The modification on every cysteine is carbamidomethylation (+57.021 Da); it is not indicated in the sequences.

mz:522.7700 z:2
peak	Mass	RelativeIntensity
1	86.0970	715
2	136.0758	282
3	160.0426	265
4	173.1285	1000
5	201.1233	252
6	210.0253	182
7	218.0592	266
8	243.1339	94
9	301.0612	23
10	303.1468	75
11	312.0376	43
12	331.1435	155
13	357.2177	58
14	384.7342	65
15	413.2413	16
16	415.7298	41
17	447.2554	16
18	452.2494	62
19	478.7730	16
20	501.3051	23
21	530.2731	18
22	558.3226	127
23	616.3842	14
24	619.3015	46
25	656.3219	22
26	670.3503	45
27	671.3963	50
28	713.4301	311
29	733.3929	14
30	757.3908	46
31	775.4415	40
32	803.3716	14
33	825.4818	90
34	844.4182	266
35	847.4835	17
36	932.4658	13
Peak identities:
173.1285 → a2
201.1233 → b2
452.2494 → y4
670.3503 → y6
757.3908 → y7
844.4182 → y8
Assignment: TVSSFAFGTK (strong, 90%)
Formula: C48H73N11O15
Calculated mass: 1043.5288 Da
Error: -3.2 ppm
Matched intensity: 35%
Bonds covered: 4 of 9
Organism: Caenorhabditis elegans

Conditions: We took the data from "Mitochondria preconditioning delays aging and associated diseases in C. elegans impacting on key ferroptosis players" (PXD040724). The specimen is from Caenorhabditis elegans. The peptides come from proteins digested with trypsin. Data were collected on Q Exactive.